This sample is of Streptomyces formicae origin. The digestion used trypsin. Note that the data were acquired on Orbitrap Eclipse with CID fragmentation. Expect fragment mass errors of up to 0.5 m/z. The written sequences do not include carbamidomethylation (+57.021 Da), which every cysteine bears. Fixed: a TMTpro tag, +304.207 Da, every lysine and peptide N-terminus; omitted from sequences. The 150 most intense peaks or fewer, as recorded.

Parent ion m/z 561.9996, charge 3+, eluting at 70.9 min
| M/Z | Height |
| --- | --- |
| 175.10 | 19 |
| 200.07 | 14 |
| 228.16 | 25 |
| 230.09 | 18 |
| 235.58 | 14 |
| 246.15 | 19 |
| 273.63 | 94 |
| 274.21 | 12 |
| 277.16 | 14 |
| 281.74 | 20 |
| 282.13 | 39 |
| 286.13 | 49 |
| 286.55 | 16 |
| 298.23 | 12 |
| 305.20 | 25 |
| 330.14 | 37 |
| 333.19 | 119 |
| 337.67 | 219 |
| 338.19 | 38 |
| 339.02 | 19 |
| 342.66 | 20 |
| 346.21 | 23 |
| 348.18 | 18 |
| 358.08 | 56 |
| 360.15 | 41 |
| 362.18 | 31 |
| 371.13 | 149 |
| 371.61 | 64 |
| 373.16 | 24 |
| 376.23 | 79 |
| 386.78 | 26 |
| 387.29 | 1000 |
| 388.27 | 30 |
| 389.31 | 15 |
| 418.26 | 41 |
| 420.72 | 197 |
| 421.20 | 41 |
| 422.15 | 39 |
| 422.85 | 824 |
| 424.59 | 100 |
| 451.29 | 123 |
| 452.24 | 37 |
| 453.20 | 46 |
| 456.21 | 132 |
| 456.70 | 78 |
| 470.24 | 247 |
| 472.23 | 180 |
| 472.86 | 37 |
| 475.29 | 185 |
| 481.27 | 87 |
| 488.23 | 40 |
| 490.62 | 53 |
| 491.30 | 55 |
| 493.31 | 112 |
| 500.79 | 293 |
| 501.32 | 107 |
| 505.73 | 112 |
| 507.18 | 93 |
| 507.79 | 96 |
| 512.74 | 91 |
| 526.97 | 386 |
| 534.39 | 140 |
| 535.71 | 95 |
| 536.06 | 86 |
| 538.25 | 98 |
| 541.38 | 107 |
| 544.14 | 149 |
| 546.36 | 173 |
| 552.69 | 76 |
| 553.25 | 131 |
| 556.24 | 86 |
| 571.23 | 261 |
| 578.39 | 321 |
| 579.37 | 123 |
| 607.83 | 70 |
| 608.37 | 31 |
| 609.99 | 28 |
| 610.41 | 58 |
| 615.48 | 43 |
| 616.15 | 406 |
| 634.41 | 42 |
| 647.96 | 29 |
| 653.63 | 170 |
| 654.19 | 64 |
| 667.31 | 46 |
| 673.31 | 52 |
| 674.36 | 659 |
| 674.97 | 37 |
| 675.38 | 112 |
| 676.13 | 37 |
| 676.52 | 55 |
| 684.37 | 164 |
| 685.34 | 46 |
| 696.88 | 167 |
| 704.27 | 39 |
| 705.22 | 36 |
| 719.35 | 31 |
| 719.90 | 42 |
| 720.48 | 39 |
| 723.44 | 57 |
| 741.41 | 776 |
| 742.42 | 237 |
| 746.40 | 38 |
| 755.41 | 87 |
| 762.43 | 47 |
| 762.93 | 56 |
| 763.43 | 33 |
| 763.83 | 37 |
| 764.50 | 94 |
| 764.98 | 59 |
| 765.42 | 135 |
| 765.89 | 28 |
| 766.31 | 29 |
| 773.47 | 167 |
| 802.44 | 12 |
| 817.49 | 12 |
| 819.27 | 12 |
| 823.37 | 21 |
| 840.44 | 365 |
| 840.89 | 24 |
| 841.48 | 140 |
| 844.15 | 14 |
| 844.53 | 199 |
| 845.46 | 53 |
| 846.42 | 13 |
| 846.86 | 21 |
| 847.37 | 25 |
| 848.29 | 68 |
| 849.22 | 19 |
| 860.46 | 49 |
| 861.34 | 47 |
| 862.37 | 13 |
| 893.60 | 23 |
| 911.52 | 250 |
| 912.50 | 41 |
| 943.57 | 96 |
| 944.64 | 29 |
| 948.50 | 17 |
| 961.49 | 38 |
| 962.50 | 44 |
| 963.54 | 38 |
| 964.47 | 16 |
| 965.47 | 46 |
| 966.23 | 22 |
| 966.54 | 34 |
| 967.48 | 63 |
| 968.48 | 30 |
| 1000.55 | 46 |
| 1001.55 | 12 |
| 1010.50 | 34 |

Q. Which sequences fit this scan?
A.
1) GLAQVAVGLTHSAR: secure, 99%

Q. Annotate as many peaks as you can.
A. 387.29 -> b5++ | 422.85 -> b6++ | 741.41 -> y7 | 674.36 -> b4 | 840.44 -> y8 | 500.79 -> b8++ | 571.23 -> y5 | 911.52 -> y9 | 470.24 -> y4 | 742.42 -> y7 13C | 337.67 -> y10+++ or b4++ | 844.53 -> b6 | 420.72 -> y8++ | 475.29 -> b2 | 472.23 -> b7++ | 546.36 -> b3 | 773.47 -> b5 | 684.37 -> y6 | 371.13 -> y7++ | 456.21 -> y9++ | 553.25 -> y5-H2O | 333.19 -> y3 | 505.73 -> y10++ | 943.57 -> b7 | 755.41 -> b13++ or b5-H2O | 556.24 -> prec-H2O+++ | 845.46 -> b6 13C | 1000.55 -> b8 | 685.34 -> y6 13C | 912.50 -> y9 13C | 1010.50 -> y10 | 362.18 -> b1 | 944.64 -> b7 13C | 1001.55 -> b8 13C

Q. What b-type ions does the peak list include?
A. b1, b2, b3, b4, b5, b6, b7 and b8.

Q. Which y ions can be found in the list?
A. y3, y4, y5, y6, y7, y8, y9 and y10.